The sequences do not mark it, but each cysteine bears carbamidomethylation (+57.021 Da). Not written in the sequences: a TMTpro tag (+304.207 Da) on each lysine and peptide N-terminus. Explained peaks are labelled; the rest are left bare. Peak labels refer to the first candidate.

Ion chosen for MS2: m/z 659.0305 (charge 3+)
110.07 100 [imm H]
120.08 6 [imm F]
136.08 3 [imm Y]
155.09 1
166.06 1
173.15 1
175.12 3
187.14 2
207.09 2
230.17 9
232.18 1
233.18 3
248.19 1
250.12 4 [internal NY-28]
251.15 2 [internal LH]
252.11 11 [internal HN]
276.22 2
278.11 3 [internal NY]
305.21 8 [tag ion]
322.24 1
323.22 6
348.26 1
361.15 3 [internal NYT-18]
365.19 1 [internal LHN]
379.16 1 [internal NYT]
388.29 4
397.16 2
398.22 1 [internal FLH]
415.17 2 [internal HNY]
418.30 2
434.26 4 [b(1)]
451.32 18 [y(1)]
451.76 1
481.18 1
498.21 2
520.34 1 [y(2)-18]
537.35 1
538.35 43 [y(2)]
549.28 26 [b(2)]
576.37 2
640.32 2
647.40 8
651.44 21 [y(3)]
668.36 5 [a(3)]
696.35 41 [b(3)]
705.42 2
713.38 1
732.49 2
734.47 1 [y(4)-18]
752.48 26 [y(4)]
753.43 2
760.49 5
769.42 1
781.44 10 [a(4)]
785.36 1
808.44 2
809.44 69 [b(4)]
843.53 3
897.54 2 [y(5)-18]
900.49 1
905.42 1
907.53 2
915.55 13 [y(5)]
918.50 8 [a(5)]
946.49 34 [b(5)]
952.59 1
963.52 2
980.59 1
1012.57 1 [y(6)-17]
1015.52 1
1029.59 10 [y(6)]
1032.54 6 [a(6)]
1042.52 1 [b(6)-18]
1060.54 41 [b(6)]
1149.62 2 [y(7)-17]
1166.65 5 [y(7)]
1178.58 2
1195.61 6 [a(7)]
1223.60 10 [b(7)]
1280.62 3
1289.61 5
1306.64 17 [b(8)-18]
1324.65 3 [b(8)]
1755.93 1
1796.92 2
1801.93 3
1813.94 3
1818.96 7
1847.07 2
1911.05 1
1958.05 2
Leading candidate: EDFLHNYTISK (confident, 99%)
Modifications: only the fixed ones
Molecular formula: C78[13C]14H141N17[15N]4O26
Cleavages seen: 10 of 10
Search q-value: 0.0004
From protein: Nebulin-related-anchoring protein (NRAP, A0A9F2R2M4)
Organism: Python bivittatus
Observed mass: 1974.070 Da

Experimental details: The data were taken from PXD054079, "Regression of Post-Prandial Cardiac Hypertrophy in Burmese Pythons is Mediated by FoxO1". This sample is of Python bivittatus origin. Experimental condition: material: heart ventricle tissue; mixed: pooled feeding timepoints (TMT multiplex). The sample was digested using trypsin. Mass spectrometer used: Q Exactive HF-X. Fragment m/z values are singly charged equivalents where a charge could be assigned, and as recorded otherwise.